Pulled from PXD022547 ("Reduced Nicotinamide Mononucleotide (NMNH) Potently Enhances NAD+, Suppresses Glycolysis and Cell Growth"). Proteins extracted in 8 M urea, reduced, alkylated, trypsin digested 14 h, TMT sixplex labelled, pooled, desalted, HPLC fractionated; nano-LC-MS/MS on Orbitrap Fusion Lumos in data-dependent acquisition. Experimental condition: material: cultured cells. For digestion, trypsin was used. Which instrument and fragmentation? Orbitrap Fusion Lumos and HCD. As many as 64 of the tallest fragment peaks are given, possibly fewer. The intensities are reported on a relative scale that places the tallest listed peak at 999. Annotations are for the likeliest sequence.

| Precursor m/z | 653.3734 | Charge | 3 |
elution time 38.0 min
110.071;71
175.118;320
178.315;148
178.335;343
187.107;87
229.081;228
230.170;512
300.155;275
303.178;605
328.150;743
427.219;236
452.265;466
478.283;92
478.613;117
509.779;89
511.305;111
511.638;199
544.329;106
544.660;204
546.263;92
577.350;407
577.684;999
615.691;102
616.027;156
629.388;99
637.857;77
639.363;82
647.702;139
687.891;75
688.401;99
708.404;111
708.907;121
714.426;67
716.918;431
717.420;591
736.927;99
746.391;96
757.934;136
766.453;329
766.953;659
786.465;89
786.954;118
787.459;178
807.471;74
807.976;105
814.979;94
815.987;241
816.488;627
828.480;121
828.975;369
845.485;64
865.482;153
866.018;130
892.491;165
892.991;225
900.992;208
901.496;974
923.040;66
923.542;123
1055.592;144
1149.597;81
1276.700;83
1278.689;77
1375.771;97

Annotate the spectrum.
175.118 is y1, 229.081 is b2, 230.170 is intact tag, 300.155 is a3, 303.178 is y2, 328.150 is b3, 427.219 is b4, 452.265 is y6++, 509.779 is y7++, 544.329 is y11+++, 544.660 is y11+++ isotope, 546.263 is y5, 577.350 is y12+++, 615.691 is y13+++, 616.027 is y13+++ isotope, 647.702 is precursor-NH3+++, 688.401 is y8++, 708.404 is y9-NH3++, 708.907 is y9-NH3++ isotope, 716.918 is y9++, 717.420 is y9++ isotope, 757.934 is y10-NH3++, 766.453 is y10++, 807.471 is y11-NH3++, 807.976 is y11-NH3++ isotope, 815.987 is y11++, 828.480 is b12++, 892.491 is b13++, 892.991 is b13++ isotope, 923.040 is y13++, 923.542 is b7-NH3, 1055.592 is b8

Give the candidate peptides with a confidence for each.
(ac)-ADVVVGK(tmt)DK(tmt)GGEQR (secure, 99%)